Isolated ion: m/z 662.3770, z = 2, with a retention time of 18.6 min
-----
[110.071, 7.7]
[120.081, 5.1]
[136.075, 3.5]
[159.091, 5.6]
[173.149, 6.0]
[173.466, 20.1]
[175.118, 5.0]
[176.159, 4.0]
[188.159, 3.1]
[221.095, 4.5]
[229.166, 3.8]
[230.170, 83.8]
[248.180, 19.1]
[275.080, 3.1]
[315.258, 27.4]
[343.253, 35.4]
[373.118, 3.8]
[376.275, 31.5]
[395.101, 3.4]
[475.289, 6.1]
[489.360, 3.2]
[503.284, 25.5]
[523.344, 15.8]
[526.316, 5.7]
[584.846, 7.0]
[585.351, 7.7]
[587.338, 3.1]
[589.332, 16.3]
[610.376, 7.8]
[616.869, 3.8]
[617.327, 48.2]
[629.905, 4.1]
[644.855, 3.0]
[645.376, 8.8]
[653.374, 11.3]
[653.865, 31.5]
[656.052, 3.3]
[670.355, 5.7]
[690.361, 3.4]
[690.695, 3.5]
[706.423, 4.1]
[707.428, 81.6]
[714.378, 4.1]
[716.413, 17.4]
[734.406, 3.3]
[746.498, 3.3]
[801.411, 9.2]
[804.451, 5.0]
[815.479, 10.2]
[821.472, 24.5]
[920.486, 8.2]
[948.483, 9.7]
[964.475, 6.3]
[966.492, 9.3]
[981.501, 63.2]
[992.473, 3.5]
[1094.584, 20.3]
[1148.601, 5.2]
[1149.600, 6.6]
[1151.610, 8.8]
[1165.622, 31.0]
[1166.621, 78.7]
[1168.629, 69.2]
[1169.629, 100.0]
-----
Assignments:
y_1+ +K(tmt) 376.275
y_2+ +F 523.344
y_3+ +S 610.376
y_4+ +P 707.428
y_5+ +N 821.472
y_6+ +C(cam) 981.501
b_1+ +(tmt)-I 343.253
b_2+ +C(cam) 503.284
b_3+ +N 617.327
b_4+ +P 714.378
b_5+ +S 801.411
b_6+ +F 948.483
y_5-NH3+ 804.451
y_6-NH3+ 964.475
a_1+ 315.258
a_2+ 475.289
a_3+ 589.332
a_6+ 920.486
parent-H2O++ 653.374
parent-NH3++ 653.865
int C(cam)N 275.080
immonium F 120.081
tag ion 230.170
Top candidate: (tmt)-IC(cam)NPSFK(tmt)
Probability correct: 0.99
Mods: a TMT 6/10/11-plex tag on the N-terminus, carbamidomethylation on C2 and a TMT 6/10/11-plex tag on K7 | Calculated monoisotopic mass: 1322.7422 Da | Explained intensity: 52% | Backbone bonds with an ion: 6 of 6 | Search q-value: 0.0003 | Taxon: Chaetomium thermophilum | Observed mass: 1322.739 Da | Order not shown by the fragments: none

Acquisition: The sample was prepared from Thermochaetoides thermophila. The sample: strain: CGMCC 3.17990; material: mycelium; medium: CCM medium; time: 3 days growth; temperature: 30, 50 and 55 °C mixed in one TMT set; fraction: 4. Protease for the digest: trypsin. Instrument: Q Exactive Plus (fragmentation by HCD).